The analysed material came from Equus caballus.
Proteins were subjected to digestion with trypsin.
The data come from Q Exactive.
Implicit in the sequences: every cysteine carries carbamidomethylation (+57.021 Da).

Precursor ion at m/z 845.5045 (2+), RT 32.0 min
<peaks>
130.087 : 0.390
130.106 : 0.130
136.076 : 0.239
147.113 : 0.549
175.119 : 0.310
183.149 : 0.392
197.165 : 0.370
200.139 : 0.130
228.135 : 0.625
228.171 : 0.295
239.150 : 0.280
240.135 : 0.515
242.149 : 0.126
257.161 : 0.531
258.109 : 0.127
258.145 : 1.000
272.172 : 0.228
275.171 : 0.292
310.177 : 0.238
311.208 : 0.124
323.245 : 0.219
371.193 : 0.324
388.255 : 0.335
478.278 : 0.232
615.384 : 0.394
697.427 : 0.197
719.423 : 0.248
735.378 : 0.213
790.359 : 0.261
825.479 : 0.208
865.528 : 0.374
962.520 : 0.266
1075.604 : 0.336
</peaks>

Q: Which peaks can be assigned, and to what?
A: 147.113 y1; 275.171 y2; 388.255 y3; 615.384 y5; 865.528 y7; 228.171 b2; 697.427 b6; 825.479 b7; 130.087 y1-17; 257.161 y2-18; 258.145 y2-17; 323.245 b3-18; 200.139 internal-QV-28; 228.135 internal-QV; 242.149 internal-LQ; 258.109 internal-EQ; 371.193 internal-IEQ; 478.278 internal-VQHI

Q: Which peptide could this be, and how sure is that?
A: KVIEQVQHINLLQK
ID confidence: almost certain
Could also be: none in contention